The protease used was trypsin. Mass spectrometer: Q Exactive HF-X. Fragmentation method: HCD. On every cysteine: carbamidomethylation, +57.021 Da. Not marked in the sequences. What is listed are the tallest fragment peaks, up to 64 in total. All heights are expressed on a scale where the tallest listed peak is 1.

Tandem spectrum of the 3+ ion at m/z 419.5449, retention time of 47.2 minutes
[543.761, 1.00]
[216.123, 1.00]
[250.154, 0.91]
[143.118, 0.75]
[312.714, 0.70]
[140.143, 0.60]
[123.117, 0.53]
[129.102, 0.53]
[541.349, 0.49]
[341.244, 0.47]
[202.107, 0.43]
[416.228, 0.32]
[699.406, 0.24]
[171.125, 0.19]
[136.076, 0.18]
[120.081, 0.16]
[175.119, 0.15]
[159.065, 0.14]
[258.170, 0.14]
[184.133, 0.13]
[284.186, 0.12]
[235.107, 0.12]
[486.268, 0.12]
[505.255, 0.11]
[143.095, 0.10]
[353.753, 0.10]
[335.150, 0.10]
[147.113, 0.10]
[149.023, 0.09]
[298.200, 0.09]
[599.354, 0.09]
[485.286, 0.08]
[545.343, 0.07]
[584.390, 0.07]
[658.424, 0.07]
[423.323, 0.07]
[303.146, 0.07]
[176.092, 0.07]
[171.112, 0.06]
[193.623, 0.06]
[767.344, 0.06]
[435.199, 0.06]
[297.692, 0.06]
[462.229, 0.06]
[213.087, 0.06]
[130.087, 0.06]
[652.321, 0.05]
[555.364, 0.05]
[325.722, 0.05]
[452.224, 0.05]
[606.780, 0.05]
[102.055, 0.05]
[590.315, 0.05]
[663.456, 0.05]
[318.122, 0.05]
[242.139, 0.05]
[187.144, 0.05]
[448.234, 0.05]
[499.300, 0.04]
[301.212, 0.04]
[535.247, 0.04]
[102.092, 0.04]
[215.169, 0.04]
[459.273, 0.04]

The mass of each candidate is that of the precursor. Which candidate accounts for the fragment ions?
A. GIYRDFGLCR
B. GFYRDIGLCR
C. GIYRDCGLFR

It's A: GIYRDFGLCR.

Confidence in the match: 0.99
Marked peaks: [(120.081, "F immonium"), (136.076, "Y immonium"), (143.118, "a2"), (171.112, "b2"), (175.119, "y1"), (318.122, "y2-NH3"), (335.150, "y2"), (435.199, "int YRD"), (448.234, "y3"), (462.229, "y7 2+"), (505.255, "y4"), (535.247, "y8-NH3 2+"), (543.761, "y8 2+"), (652.321, "y5"), (767.344, "y6")]
Likely co-fragmented peptide: RDTLLLELKR/3 at m/z 419.59, with b4 486.268, y4 545.343, b5 599.354, y5 658.424